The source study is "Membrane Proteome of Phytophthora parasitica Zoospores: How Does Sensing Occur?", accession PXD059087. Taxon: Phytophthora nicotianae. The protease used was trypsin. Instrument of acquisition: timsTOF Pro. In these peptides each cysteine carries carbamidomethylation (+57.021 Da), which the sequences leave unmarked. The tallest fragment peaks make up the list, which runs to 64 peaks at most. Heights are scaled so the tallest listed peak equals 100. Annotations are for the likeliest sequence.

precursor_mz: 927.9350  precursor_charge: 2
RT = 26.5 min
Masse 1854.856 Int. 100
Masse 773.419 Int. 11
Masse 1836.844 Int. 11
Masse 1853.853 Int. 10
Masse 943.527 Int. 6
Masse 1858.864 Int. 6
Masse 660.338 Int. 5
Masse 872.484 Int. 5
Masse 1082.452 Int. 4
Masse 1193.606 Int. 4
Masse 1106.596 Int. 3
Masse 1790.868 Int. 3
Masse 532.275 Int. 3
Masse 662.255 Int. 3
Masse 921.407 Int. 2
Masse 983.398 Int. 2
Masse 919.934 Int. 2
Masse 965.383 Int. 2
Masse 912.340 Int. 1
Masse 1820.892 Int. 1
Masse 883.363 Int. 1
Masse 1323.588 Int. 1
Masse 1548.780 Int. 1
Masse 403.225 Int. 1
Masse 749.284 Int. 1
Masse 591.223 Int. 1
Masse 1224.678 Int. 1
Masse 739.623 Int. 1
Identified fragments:
403.225,y3
532.275,y4
660.338,y5
773.419,y6
872.484,y7
943.527,y8
1106.596,y9
1193.606,y10
662.255,b6
749.284,b7
912.340,b8
1082.452,b10
1323.588,b12
965.383,b9-H2O
1854.856,prec
Putative peptide: AQDEM[Oxidation]ASYAVLQEEVR (prob. 0.99)
Molecular formula: C77H123N21O30S
Calculated monoisotopic mass: 1853.8465 Da
Bonds covered: 8 of 15
Protein: Necrosis inducing protein NPP1 type (AM587_10006064, W2HPT2)
Residues: 371-386
Species: Phytophthora nicotianae
Neutral mass: 1853.855 Da
Residues the ladder does not order: A1-A6, E14-R16